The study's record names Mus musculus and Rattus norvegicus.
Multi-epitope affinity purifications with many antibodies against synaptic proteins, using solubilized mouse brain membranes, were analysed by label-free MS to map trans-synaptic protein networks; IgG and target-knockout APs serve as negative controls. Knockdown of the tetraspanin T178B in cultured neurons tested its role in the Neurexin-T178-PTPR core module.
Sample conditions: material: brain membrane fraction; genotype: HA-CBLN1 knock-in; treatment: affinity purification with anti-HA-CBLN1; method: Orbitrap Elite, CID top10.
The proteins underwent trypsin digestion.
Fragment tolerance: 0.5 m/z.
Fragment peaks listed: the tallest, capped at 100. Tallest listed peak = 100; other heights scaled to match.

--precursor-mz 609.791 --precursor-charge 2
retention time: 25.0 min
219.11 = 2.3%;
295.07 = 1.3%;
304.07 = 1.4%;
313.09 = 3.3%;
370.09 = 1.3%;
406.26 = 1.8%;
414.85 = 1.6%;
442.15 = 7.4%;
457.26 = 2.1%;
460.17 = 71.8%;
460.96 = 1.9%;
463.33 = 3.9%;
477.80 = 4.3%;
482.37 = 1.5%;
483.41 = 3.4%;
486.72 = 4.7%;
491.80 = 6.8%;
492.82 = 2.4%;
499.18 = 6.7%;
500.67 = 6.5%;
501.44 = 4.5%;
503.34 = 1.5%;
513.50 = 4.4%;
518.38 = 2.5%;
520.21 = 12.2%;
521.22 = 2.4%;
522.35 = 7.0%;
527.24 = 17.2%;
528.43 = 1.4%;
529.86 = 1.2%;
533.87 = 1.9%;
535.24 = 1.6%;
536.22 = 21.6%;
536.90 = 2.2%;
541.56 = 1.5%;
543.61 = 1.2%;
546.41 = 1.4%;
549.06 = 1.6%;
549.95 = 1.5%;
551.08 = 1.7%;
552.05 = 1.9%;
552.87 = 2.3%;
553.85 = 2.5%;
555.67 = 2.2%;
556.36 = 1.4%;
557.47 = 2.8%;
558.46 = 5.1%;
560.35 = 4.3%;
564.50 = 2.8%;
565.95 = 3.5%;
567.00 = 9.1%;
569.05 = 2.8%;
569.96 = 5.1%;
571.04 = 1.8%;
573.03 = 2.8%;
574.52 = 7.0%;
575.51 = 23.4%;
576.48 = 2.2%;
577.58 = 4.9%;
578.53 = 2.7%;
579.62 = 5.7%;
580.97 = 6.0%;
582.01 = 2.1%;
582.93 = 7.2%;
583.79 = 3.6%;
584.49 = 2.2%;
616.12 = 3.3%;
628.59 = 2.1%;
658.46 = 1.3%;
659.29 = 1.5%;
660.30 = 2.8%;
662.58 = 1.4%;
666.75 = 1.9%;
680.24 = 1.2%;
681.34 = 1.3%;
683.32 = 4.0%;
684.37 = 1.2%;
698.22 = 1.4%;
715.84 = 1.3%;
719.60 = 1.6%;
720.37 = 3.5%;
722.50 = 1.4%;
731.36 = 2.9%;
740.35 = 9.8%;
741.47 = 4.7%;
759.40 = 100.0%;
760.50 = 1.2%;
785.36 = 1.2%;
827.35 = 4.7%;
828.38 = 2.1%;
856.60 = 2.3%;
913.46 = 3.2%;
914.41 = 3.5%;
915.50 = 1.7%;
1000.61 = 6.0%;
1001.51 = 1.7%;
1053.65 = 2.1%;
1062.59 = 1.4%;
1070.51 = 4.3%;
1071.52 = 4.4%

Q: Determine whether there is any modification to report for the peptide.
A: Nope.

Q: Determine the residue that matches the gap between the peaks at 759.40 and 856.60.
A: The residue mass of proline (P) is 97.05, which matches the gap of 97.20.

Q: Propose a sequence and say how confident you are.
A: VGGREPYPGSAE
Chance of being right: 99%
Close rivals: none found

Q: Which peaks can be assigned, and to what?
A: 219.11 y2, 460.17 y5, 720.37 y7, 499.18 b5, 759.40 b7, 856.60 b8, 913.46 b9, 1000.61 b10, 1071.52 b11, 536.22 b11^2+, 442.15 y5-18, 1053.65 b11-18, 527.24 b11-18^2+, 760.50 b7 M+1, 1001.51 b10 M+1